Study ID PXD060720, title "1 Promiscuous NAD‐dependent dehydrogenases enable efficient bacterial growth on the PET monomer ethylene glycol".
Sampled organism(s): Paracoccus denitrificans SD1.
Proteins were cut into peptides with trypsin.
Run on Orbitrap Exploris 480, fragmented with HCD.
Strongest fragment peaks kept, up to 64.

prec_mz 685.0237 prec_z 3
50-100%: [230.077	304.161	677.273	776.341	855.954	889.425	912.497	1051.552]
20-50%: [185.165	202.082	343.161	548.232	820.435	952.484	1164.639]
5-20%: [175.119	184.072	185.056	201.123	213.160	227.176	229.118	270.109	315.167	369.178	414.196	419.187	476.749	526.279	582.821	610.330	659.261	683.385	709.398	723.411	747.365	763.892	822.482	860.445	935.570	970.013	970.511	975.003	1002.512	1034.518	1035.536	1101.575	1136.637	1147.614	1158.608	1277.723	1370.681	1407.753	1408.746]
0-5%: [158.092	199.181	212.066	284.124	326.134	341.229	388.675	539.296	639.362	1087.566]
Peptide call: NDIALRPGDVILVEEDER
Confidence: very high, 99%
Modifications: none
Formula: C87H145N25O32
Calculated mass: 2052.0487 Da
Intensity explained: 85%
Cleavages seen: 15 of 17
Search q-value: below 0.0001
Order not shown by the fragments: P7-D9
Annotation: 158.092 -> y1-NH3+; 175.119 -> y1+; 199.181 -> IL-CO internal; 201.123 -> DI-CO internal; 202.082 -> a2+; 212.066 -> b2-H2O+; 227.176 -> IL internal; 229.118 -> DI internal; 230.077 -> b2+; 270.109 -> PGD internal; 304.161 -> y2+; 315.167 -> a3+; 326.134 -> b3-NH3+; 341.229 -> ALR internal; 343.161 -> b3+; 369.178 -> PGDV internal; 388.675 -> y6++; 414.196 -> b4+; 419.187 -> y3+; 476.749 -> b9++; 526.279 -> b10++; 548.232 -> y4+; 582.821 -> b11++; 639.362 -> b12++; 659.261 -> y5-H2O+; 677.273 -> y5+; 683.385 -> b6+; 763.892 -> y13++; 776.341 -> y6+; 820.435 -> y14++; 855.954 -> y15++; 889.425 -> y7+; 912.497 -> y16++; 952.484 -> b9+; 970.013 -> y17++; 970.511 -> y17++ 13C; 1002.512 -> y8+; 1034.518 -> b10-NH3+; 1051.552 -> b10+; 1101.575 -> y9+; 1136.637 -> a11+; 1147.614 -> b11-NH3+; 1164.639 -> b11+; 1277.723 -> b12+; 1370.681 -> y12+
Likely co-fragmented peptide: LVANLLTEAGVDR, 2+, precursor 685.88. Ions: 213.160 -> b2+; 747.365 -> y7+; 860.445 -> y8+; 1087.566 -> y10+; 1158.608 -> y11+